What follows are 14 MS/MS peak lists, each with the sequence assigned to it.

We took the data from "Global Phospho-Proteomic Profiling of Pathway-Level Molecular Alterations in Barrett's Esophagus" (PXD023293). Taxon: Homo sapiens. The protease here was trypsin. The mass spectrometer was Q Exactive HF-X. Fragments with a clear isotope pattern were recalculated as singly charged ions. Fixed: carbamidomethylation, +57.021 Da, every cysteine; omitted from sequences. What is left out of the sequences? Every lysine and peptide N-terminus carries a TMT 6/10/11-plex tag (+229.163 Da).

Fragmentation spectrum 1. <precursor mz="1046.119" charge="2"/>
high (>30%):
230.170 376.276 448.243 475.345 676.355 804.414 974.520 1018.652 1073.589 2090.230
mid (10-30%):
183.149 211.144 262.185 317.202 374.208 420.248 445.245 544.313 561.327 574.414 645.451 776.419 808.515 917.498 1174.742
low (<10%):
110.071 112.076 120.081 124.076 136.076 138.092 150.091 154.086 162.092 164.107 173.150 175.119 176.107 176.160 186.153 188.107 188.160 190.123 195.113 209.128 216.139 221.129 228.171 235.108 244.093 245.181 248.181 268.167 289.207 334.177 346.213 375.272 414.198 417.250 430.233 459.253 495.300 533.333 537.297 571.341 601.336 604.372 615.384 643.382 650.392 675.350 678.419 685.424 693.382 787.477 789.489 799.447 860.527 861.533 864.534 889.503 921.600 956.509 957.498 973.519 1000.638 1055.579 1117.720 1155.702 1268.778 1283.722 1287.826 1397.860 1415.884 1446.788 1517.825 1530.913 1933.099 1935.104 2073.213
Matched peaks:
  376.276 y(1)
  475.345 y(2)
  574.414 y(3)
  645.451 y(4)
  808.515 y(5)
  921.600 y(6)
  1018.652 y(7)
  1117.720 y(8)
  1174.742 y(9)
  1287.826 y(10)
  1415.884 y(11)
  1530.913 y(12)
  317.202 b(1)
  448.243 b(2)
  561.327 b(3)
  676.355 b(4)
  804.414 b(5)
  917.498 b(6)
  974.520 b(7)
  1073.589 b(8)
  1283.722 b(10)
  1446.788 b(11)
  1517.825 b(12)
  430.233 b(2)-H2O
  956.509 b(7)-H2O
  957.498 b(7)-NH3
  1055.579 b(8)-H2O
  289.207 a(1)
  420.248 a(2)
  533.333 a(3)
  776.419 a(5)
  889.503 a(6)
  183.149 int. PL-CO
  211.144 int. PL
  235.108 int. YA
  244.093 int. DQ
  334.177 int. YAV
  374.208 int. PLY
  414.198 int. DQLG
  445.245 int. PLYA
  544.313 int. PLYAV
  643.382 int. PLYAVV
  136.076 immonium Y
  230.170 whole tag
Sequence: SMLDQLGVPLYAVVK (confident)
Elemental formula: C91[13C]8H165N19[15N]2O25S | Matched intensity: 81% | Bonds covered: 14 of 14 | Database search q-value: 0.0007

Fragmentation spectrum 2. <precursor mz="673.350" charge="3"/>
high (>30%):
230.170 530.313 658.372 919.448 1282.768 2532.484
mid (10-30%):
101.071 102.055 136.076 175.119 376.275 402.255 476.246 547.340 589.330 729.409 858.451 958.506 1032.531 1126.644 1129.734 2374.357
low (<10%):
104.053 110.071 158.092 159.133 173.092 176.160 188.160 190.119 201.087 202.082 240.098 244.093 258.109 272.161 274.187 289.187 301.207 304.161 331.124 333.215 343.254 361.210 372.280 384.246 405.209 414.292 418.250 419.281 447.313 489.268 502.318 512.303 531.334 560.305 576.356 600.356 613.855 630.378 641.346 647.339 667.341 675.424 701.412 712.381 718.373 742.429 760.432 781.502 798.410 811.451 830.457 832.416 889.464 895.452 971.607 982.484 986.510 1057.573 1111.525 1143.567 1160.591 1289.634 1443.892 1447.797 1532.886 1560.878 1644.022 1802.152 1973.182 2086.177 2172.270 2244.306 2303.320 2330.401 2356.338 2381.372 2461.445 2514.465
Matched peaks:
  175.119 y(1)
  304.161 y(2)
  405.209 y(3)
  476.246 y(4)
  589.330 y(5)
  718.373 y(6)
  832.416 y(7)
  919.448 y(8)
  1032.531 y(9)
  1160.591 y(10)
  1289.634 y(11)
  301.207 b(1)
  402.255 b(2)
  530.313 b(3)
  658.372 b(4)
  729.409 b(5)
  858.451 b(6)
  986.510 b(7)
  158.092 y(1)-NH3
  1143.567 y(10)-NH3
  384.246 b(2)-H2O
  512.303 b(3)-H2O
  641.346 b(4)-NH3
  712.381 b(5)-NH3
  502.318 a(3)
  630.378 a(4)
  701.412 a(5)
  830.457 a(6)
  667.341 precursor-H2O³⁺
  331.124 int. SNE
  101.071 immonium Q
  102.055 immonium E
  230.170 whole tag
Sequence: ATQQAEQLSNELATER (confident)
Elemental formula: C80[13C]4H141N24[15N]O32 | Matched intensity: 43% | Bonds covered: 15 of 15 | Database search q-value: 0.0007

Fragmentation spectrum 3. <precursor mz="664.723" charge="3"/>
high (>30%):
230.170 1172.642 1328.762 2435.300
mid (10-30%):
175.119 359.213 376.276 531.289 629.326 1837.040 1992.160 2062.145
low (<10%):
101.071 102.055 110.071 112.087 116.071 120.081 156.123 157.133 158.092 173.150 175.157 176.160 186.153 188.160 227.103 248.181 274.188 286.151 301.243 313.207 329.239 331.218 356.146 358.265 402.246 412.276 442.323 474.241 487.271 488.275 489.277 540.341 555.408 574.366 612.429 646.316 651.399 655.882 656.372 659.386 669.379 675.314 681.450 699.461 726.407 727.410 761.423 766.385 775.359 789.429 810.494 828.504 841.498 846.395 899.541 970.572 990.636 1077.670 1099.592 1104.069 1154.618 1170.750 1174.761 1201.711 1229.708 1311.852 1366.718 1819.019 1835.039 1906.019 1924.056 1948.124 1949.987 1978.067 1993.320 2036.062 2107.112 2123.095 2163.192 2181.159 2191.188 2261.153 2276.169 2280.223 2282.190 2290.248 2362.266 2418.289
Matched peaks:
  376.276 y(1)
  990.636 y(4)
  359.213 b(1)
  474.241 b(2)
  675.314 b(4)
  358.265 y(1)-H2O
  331.218 a(1)
  1992.160 precursor
  101.071 immonium Q
  102.055 immonium E
  230.170 whole tag
Sequence: EDSNLTLQEKK (probable)
Elemental formula: C78[13C]12H153N18[15N]3O28 | Matched intensity: 17% | Bonds covered: 5 of 10 | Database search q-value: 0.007

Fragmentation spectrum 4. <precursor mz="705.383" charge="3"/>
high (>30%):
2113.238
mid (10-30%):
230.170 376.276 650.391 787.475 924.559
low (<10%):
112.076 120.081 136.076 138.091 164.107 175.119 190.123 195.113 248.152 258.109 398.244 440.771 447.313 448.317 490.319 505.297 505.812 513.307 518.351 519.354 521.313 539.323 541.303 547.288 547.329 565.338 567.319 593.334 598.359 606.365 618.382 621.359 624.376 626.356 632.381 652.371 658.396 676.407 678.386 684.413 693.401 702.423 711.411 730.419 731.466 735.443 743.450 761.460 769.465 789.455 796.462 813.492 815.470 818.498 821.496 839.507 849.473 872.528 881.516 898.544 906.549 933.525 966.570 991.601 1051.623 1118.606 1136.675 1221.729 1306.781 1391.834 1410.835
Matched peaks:
  376.276 y(1)
  490.319 y(2)
  621.359 y(3)
  849.473 y(5)
  505.297 b(3)
  618.382 b(4)
  731.466 b(5)
  818.498 b(6)
  933.525 b(7)
  1118.606 b(9)
  120.081 immonium F
  230.170 whole tag
Sequence: FGALLSDQGFDLMNK (probable)
Elemental formula: C90[13C]8H154N20[15N]2O27S | Matched intensity: 17% | Bonds covered: 10 of 14 | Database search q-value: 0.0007

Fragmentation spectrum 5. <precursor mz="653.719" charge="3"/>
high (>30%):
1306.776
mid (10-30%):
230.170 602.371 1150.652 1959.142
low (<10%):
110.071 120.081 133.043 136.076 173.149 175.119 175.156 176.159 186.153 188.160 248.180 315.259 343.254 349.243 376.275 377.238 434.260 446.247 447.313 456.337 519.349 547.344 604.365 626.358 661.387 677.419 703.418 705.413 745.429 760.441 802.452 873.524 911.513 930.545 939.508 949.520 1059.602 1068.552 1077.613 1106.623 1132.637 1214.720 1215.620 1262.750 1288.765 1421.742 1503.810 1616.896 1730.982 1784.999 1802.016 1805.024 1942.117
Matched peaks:
  175.119 y(1)
  1214.720 y(8)
  1503.810 y(11)
  1616.896 y(12)
  343.254 b(1)
  456.337 b(2)
  745.429 b(5)
  802.452 b(6)
  939.508 b(7)
  1068.552 b(8)
  1215.620 b(9)
  315.259 a(1)
  911.513 a(7)
  1959.142 precursor
  110.071 immonium H
  120.081 immonium F
  230.170 whole tag
Sequence: LISSDGHEFIVKR (probable)
Elemental formula: C83[13C]8H149N21[15N]2O24 | Matched intensity: 26% | Bonds covered: 8 of 12 | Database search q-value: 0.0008

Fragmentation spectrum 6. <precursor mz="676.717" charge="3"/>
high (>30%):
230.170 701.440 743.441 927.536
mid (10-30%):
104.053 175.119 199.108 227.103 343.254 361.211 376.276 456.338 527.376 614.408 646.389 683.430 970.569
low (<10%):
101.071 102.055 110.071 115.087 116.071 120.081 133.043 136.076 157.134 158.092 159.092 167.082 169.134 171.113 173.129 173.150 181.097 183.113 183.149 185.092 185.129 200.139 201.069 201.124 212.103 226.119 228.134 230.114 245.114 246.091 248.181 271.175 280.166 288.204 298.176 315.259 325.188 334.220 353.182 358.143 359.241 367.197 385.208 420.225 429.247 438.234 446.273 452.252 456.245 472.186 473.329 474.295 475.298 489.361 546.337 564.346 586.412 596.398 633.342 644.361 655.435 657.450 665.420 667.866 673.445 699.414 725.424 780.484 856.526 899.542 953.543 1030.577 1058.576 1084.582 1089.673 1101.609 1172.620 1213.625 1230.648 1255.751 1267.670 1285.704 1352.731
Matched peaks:
  175.119 y(1)
  288.204 y(2)
  359.241 y(3)
  446.273 y(4)
  646.389 y(6)
  743.441 y(7)
  856.526 y(8)
  970.569 y(9)
  1101.609 y(10)
  1230.648 y(11)
  343.254 b(1)
  456.338 b(2)
  527.376 b(3)
  614.408 b(4)
  701.440 b(5)
  927.536 b(7)
  1058.576 b(8)
  1172.620 b(9)
  1285.704 b(10)
  158.092 y(1)-NH3
  271.175 y(2)-NH3
  429.247 y(4)-NH3
  725.424 y(7)-H2O
  953.543 y(9)-NH3
  1084.582 y(10)-NH3
  1213.625 y(11)-NH3
  596.398 b(4)-H2O
  683.430 b(5)-H2O
  780.484 b(6)-H2O
  315.259 a(1)
  586.412 a(4)
  673.445 a(5)
  899.542 a(7)
  1030.577 a(8)
  157.134 int. IA-CO
  167.082 int. SP-H2O
  171.113 int. PT-CO
  173.129 int. TV-CO
  181.097 int. PT-H2O
  183.113 int. TV-H2O
  185.092 int. SP
  185.129 int. IA
  199.108 int. PT
  200.139 int. NL-CO
  201.124 int. TV
  227.103 int. PE
  228.134 int. NL
  246.091 int. MN
  280.166 int. PTV-H2O
  298.176 int. PTV
  325.188 int. NLP
  358.143 int. PEM
  385.208 int. PTVS
  456.245 int. PTVSA
  472.186 int. PEMN
  102.055 immonium E
  104.053 immonium M
  230.170 whole tag
Sequence: IIASSPEMNLPTVSALR (confident)
Elemental formula: C86[13C]4H155N22[15N]O27S | Matched intensity: 77% | Bonds covered: 15 of 16 | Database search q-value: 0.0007

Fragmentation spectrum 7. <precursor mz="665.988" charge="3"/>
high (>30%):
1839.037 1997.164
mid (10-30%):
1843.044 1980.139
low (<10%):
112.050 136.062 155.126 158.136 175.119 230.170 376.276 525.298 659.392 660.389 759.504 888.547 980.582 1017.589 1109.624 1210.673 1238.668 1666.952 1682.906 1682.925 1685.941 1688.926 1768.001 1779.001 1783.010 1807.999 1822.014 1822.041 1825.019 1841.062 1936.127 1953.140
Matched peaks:
  376.276 y(1)
  659.392 y(4)
  525.298 b(3)
  230.170 whole tag
Sequence: TGHM(+15.99)CPFTCPADK (probable)
Elemental formula: C79[13C]8H136N20[15N]2O25S3 | Matched intensity: 3% | Bonds covered: 3 of 12 | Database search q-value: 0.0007

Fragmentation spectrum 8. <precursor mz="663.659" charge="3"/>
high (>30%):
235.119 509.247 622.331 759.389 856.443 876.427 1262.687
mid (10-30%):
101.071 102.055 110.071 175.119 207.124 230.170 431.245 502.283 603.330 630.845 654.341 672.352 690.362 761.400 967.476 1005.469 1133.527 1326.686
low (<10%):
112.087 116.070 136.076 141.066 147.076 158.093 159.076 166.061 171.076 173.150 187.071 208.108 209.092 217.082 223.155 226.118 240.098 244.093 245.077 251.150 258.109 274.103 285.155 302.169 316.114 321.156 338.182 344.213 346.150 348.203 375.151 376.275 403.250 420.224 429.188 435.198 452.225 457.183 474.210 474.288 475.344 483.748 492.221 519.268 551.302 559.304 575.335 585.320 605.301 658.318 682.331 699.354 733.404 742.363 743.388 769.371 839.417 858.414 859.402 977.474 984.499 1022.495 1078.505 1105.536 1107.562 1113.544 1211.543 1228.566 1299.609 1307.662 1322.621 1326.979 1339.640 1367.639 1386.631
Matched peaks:
  175.119 y(1)
  338.182 y(2)
  452.225 y(3)
  509.247 y(4)
  622.331 y(5)
  759.389 y(6)
  856.443 y(7)
  984.499 y(8)
  1113.544 y(9)
  1228.566 y(10)
  1299.609 y(11)
  1386.631 y(12)
  344.213 b(1)
  431.245 b(2)
  502.283 b(3)
  603.330 b(4)
  690.362 b(5)
  761.400 b(6)
  876.427 b(7)
  1005.469 b(8)
  1133.527 b(9)
  1367.639 b(11)
  769.371 b(13)²⁺
  158.093 y(1)-NH3
  321.156 y(2)-NH3
  435.198 y(3)-NH3
  492.221 y(4)-NH3
  605.301 y(5)-NH3
  742.363 y(6)-NH3
  839.417 y(7)-NH3
  967.476 y(8)-NH3
  1211.543 y(10)-NH3
  585.320 b(4)-H2O
  672.352 b(5)-H2O
  743.388 b(6)-H2O
  858.414 b(7)-H2O
  859.402 b(7)-NH3
  403.250 a(2)
  474.288 a(3)
  575.335 a(4)
  733.404 a(6)
  977.474 a(8)
  1105.536 a(9)
  1339.640 a(11)
  141.066 int. SA-H2O
  159.076 int. SA
  187.071 int. AD
  207.124 int. PH-CO
  217.082 int. DE-CO
  223.155 int. HI-CO
  226.118 int. QP
  235.119 int. PH
  240.098 int. EQ-H2O
  245.077 int. DE
  251.150 int. HI
  258.109 int. EQ
  274.103 int. SAD
  285.155 int. IGN
  316.114 int. ADE
  348.203 int. PHI
  375.151 int. TSAD
  519.268 int. PHIGN
  682.331 int. PHIGNY
  101.071 immonium Q
  102.055 immonium E
  110.071 immonium H
  112.087 immonium R-NH3
  136.076 immonium Y
  230.170 whole tag
Sequence: NSATSADEQPHIGNYR (confident)
Elemental formula: C80[13C]4H130N25[15N]O30 | Matched intensity: 85% | Bonds covered: 15 of 15 | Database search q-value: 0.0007

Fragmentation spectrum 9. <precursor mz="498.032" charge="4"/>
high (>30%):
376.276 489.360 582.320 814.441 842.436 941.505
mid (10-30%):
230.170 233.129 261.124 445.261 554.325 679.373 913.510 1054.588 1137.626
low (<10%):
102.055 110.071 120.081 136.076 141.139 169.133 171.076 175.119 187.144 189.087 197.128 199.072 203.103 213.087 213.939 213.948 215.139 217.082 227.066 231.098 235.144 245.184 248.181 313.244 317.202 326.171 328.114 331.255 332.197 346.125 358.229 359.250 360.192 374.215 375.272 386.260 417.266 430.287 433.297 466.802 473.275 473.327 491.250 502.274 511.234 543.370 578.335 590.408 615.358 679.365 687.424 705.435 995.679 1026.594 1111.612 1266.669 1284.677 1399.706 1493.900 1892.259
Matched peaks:
  376.276 y(1)
  489.360 y(2)
  245.184 y(2)²⁺
  590.408 y(3)
  705.435 y(4)
  317.202 b(1)
  445.261 b(2)
  582.320 b(3)
  679.373 b(4)
  842.436 b(5)
  941.505 b(6)
  1054.588 b(7)
  1284.677 b(9)
  1399.706 b(10)
  359.250 y(1)-NH3
  687.424 y(4)-H2O
  1137.626 b(8)-H2O
  1266.669 b(9)-H2O
  417.266 a(2)
  554.325 a(3)
  814.441 a(5)
  913.510 a(6)
  1026.594 a(7)
  187.144 int. LT-CO
  189.087 int. DT-CO
  197.128 int. LT-H2O
  199.072 int. DT-H2O
  203.103 int. TE-CO
  213.087 int. TE-H2O
  215.139 int. LT
  217.082 int. DT
  231.098 int. TE
  233.129 int. PY-CO
  261.124 int. PY
  328.114 int. TED-H2O
  346.125 int. TED
  360.192 int. PYV
  473.275 int. PYVL
  102.055 immonium E
  110.071 immonium H
  136.076 immonium Y
  230.170 whole tag
Sequence: SQHPYVLTEDTLK (confident)
Elemental formula: C84[13C]8H147N19[15N]2O27 | Matched intensity: 91% | Bonds covered: 11 of 12 | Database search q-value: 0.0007

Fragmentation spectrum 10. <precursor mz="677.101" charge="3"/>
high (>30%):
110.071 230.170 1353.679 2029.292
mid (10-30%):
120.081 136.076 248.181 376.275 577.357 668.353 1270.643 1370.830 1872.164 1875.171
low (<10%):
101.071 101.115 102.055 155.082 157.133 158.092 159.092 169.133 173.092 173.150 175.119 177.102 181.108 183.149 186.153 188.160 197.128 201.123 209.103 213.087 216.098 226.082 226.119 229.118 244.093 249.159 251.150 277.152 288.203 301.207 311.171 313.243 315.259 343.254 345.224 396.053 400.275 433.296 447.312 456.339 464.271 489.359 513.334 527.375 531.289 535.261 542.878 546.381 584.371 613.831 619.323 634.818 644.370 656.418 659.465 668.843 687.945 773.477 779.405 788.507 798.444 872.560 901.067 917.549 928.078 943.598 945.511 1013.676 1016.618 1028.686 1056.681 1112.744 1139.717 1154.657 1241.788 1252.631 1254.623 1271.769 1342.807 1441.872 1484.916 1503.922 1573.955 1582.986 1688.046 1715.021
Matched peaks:
  376.275 y(1)
  447.312 y(2)
  546.381 y(3)
  659.465 y(4)
  788.507 y(5)
  917.549 y(6)
  1016.618 y(7)
  1573.955 y(10)
  343.254 b(1)
  456.339 b(2)
  527.375 b(3)
  656.418 b(4)
  1013.676 b(5)
  1112.744 b(6)
  1241.788 b(7)
  1370.830 b(8)
  1582.986 b(10)
  1484.916 y(9)-H2O
  315.259 a(1)
  2029.292 precursor
  102.055 immonium E
  230.170 whole tag
Sequence: LLAEKVEEIVAK (confident)
Elemental formula: C85[13C]12H168N17[15N]3O25 | Matched intensity: 32% | Bonds covered: 11 of 11 | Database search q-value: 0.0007

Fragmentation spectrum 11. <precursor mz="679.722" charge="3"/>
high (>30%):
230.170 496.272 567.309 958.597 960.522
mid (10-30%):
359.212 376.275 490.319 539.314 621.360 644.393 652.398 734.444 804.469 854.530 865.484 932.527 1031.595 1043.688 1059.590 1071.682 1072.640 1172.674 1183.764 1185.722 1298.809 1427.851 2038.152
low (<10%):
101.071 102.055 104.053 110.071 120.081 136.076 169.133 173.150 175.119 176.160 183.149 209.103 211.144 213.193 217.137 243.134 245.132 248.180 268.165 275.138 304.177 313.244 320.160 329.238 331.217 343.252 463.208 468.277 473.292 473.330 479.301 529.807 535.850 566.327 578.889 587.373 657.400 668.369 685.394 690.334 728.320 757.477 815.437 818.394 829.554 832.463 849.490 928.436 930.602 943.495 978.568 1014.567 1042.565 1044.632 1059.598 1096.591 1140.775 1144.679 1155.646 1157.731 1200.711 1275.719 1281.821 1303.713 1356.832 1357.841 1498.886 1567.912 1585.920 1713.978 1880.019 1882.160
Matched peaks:
  376.275 y(1)
  490.319 y(2)
  621.360 y(3)
  734.444 y(4)
  865.484 y(5)
  978.568 y(6)
  685.394 b(4)
  832.463 b(5)
  960.522 b(6)
  1059.590 b(7)
  1172.674 b(8)
  1303.713 b(9)
  473.292 y(2)-NH3
  359.212 y(4)-NH3²⁺
  668.369 b(4)-NH3
  815.437 b(5)-NH3
  943.495 b(6)-NH3
  1042.565 b(7)-NH3
  1155.646 b(8)-NH3
  657.400 a(4)
  804.469 a(5)
  932.527 a(6)
  1031.595 a(7)
  1144.679 a(8)
  1275.719 a(9)
  101.071 immonium Q
  104.053 immonium M
  120.081 immonium F
  230.170 whole tag
Sequence: RGQNFQVLMIMNK (confident)
Elemental formula: C84[13C]8H155N23[15N]2O22S2 | Matched intensity: 41% | Bonds covered: 9 of 12 | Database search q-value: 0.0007

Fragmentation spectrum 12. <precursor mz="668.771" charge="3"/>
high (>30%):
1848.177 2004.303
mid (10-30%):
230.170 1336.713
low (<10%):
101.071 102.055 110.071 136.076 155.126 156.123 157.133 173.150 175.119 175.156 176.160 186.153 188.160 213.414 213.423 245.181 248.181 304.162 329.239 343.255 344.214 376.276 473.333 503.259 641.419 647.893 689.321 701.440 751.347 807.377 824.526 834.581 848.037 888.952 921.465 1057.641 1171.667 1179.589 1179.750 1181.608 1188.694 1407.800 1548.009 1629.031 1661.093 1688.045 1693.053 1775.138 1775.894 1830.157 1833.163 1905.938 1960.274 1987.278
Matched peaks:
  376.276 y(1)
  834.581 y(3)
  1548.009 y(7)
  1661.093 y(8)
  344.214 b(1)
  1057.641 b(5)
  1629.031 b(8)
  2004.303 precursor
  102.055 immonium E
  230.170 whole tag
Sequence: NLKNEITKK (probable)
Elemental formula: C79[13C]16H166N18[15N]4O23 | Matched intensity: 43% | Bonds covered: 5 of 8 | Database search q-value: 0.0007

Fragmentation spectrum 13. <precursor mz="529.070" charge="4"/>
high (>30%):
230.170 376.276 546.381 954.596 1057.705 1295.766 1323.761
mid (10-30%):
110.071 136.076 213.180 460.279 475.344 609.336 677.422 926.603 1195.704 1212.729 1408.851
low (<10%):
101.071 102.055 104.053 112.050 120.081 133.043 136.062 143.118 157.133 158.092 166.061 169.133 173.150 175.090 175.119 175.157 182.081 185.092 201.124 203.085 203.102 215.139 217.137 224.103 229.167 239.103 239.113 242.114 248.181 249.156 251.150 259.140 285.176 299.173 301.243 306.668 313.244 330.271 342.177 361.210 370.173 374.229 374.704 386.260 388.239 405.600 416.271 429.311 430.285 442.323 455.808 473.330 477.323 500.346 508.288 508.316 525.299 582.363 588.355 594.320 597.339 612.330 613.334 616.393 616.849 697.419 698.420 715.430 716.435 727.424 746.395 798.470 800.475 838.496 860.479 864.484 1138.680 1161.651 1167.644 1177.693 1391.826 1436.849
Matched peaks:
  376.276 y(1)
  475.344 y(2)
  546.381 y(3)
  677.422 y(4)
  361.210 b(1)
  460.279 b(2)
  597.339 b(3)
  299.173 b(3)²⁺
  954.596 b(4)
  1138.680 b(6)
  1195.704 b(7)
  1323.761 b(8)
  1436.849 b(9)
  1177.693 b(7)-H2O
  926.603 a(4)
  1295.766 a(8)
  1408.851 a(9)
  175.090 int. MA-CO
  185.092 int. PS
  203.085 int. MA
  224.103 int. PSG-H2O
  242.114 int. PSG
  370.173 int. PSGQ
  101.071 immonium Q
  104.053 immonium M
  110.071 immonium H
  230.170 whole tag
Sequence: MVHKPSGQIMAVK (confident)
Elemental formula: C86[13C]12H168N21[15N]3O22S2 | Matched intensity: 66% | Bonds covered: 11 of 12 | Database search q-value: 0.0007

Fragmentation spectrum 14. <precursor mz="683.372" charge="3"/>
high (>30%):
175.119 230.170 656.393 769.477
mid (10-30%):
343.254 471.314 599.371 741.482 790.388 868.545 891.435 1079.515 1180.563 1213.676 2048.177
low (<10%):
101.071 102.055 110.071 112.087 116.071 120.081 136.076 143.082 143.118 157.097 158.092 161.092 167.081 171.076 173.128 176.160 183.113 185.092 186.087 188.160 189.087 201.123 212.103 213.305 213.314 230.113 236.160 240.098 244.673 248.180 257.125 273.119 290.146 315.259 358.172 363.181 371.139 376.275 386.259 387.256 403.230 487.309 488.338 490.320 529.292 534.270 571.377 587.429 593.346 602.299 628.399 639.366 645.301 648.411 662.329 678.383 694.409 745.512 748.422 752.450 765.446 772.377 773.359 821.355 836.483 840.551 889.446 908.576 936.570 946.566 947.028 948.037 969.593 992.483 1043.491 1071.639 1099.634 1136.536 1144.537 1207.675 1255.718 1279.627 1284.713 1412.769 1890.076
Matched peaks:
  175.119 y(1)
  290.146 y(2)
  403.230 y(3)
  534.270 y(4)
  662.329 y(5)
  790.388 y(6)
  891.435 y(7)
  992.483 y(8)
  1079.515 y(9)
  1180.563 y(10)
  1279.627 y(11)
  343.254 b(1)
  471.314 b(2)
  599.371 b(3)
  656.393 b(4)
  769.477 b(5)
  868.545 b(6)
  969.593 b(7)
  158.092 y(1)-NH3
  273.119 y(2)-NH3
  645.301 y(5)-NH3
  772.377 y(6)-H2O
  773.359 y(6)-NH3
  639.366 b(4)-NH3
  752.450 b(5)-NH3
  315.259 a(1)
  571.377 a(3)
  628.399 a(4)
  741.482 a(5)
  840.551 a(6)
  161.092 int. TS-CO
  171.076 int. TS-H2O
  173.128 int. VT-CO
  183.113 int. VT-H2O
  186.087 int. QG
  189.087 int. TS
  201.123 int. VT
  212.103 int. TQ-H2O
  230.113 int. TQ
  257.125 int. QQ
  358.172 int. TQQ
  101.071 immonium Q
  112.087 immonium R-NH3
  230.170 whole tag
Sequence: LQQGIVTSTTQQMIDR (confident)
Elemental formula: C83[13C]4H151N24[15N]O29S | Matched intensity: 71% | Bonds covered: 15 of 15 | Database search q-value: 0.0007